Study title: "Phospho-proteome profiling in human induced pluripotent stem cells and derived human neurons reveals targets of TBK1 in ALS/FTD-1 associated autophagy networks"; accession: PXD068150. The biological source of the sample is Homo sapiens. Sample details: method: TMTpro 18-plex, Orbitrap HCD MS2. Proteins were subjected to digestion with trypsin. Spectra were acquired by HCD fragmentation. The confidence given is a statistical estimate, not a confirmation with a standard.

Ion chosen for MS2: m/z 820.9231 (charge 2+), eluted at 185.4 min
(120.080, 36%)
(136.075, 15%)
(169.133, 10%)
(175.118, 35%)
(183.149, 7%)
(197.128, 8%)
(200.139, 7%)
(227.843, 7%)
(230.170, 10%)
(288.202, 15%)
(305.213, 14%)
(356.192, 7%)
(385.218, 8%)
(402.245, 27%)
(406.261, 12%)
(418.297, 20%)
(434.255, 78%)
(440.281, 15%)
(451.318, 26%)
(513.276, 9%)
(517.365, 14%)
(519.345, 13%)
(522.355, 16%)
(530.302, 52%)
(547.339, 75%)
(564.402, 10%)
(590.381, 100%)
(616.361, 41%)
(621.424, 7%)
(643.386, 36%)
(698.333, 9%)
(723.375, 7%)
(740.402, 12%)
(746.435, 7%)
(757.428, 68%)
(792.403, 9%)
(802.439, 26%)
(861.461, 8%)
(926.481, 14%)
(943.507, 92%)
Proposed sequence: (tmtpro)-EIC(triox)WNLQNIR (prob. 0.90)
Mods: a TMTpro tag on the N-terminus and trioxidation on C3
Formula: C64[13C]7H114N18[15N]2O22S
Calculated mass: 1639.8313 Da
Error: +0.2 ppm
Protein match: Serrate RNA effector molecule homolog (SRRT, Q9BXP5)
Species: Homo sapiens
Precursor neutral mass: 1639.832 Da
Interpreted peaks: 175.118 (y1), 288.202 (y2), 305.213 (tag ion), 356.192 (NLQ internal), 385.218 (y3-NH3), 402.245 (y3), 406.261 (a1), 434.255 (b1), 513.276 (y4-NH3), 519.345 (a2), 530.302 (y4), 547.339 (b2), 643.386 (y5), 698.333 (b3), 740.402 (y6-NH3), 757.428 (y6), 926.481 (y7-NH3), 943.507 (y7)